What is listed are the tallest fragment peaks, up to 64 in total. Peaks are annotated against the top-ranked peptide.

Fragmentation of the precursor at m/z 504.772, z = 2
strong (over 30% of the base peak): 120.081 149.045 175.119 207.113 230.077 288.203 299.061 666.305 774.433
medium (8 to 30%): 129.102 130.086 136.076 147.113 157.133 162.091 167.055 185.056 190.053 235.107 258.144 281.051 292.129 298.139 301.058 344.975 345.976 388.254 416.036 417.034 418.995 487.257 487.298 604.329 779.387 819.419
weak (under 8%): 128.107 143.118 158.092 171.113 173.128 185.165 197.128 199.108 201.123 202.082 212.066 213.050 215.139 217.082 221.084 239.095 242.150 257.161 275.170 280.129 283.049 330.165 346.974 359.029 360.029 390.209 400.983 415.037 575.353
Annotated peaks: 147.113 (y1 +K), 275.170 (y2 +Q), 388.254 (y3 +L), 604.329 (y5 +SE), 774.433 (y7 +GI), 235.107 (b2 +SF), 292.129 (b3 +G), 129.102 (y1-H2O), 130.086 (y1-NH3), 257.161 (y2-H2O), 258.144 (y2-NH3), 207.113 (a2), 330.165 (int. ISE), 120.081 (F immonium)
Leading candidate: SFGISELQK 99%
PTMs: none
Theoretical neutral mass: 1007.5288 Da
Cleavages seen: 6 of 8
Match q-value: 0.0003
Species: Homo sapiens
Observed mass: 1007.529 Da

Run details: The sample material stems from Homo sapiens. Sample conditions: strain: MOLM-14; material: cells; genotype: NRAS G12C; extract: multiplexed kinase inhibitor bead enrichment. The digesting enzyme was trypsin. These are HCD spectra acquired on Q Exactive HF.